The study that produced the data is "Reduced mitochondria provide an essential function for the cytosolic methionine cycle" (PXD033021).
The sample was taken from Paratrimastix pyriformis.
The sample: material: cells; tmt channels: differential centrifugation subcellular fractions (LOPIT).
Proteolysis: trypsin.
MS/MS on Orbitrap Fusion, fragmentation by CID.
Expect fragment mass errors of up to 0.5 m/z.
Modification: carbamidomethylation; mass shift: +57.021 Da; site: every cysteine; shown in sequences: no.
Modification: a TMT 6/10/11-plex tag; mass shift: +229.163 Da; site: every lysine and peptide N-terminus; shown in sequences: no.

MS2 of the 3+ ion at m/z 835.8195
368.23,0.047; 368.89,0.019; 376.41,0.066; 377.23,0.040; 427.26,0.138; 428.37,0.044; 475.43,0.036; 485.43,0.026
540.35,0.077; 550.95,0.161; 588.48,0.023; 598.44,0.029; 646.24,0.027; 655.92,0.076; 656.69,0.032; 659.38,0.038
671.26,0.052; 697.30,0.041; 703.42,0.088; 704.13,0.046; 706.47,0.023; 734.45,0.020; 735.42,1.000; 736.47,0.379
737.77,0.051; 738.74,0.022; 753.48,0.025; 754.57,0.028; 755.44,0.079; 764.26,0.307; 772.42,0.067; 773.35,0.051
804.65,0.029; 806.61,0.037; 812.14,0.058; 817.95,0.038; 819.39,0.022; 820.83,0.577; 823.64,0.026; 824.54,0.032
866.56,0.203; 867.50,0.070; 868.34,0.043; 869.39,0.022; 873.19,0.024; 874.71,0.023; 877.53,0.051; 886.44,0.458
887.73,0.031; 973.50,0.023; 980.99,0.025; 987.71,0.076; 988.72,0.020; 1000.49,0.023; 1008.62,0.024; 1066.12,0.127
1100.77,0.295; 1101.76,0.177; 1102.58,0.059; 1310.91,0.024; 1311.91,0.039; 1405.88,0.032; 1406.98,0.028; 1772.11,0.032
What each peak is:
376.41 → y1
475.43 → y2
735.42 → y4
866.56 → y5
598.44 → y8 2+
1405.88 → y10
703.42 → y10 2+
588.48 → b4
659.38 → b5
772.42 → b6
987.71 → b8
1100.77 → b9
550.95 → b9 2+
1310.91 → b11
655.92 → b11 2+
706.47 → b12 2+
764.26 → b13 2+
820.83 → b14 2+
886.44 → b15 2+
754.57 → b6-H2O
736.47 → y4 isotope
988.72 → b8 isotope
1101.76 → b9 isotope
1406.98 → y10 isotope
Potential peptides:
1) VATSALTNLPITDLMPYVK (very strong)
Mods: only the fixed ones
Formula: C109[13C]8H195N23[15N]2O32S
Share of listed intensity explained: 71%
Backbone bonds with an ion: 12 of 18
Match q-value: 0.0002
Source protein: Uncharacterized protein (PAPYR_1802, A0ABQ8US66)
Organism: Paratrimastix pyriformis
Residues whose order the peaks leave open: V1-S4, T7-N8, P10-I11, P16-Y17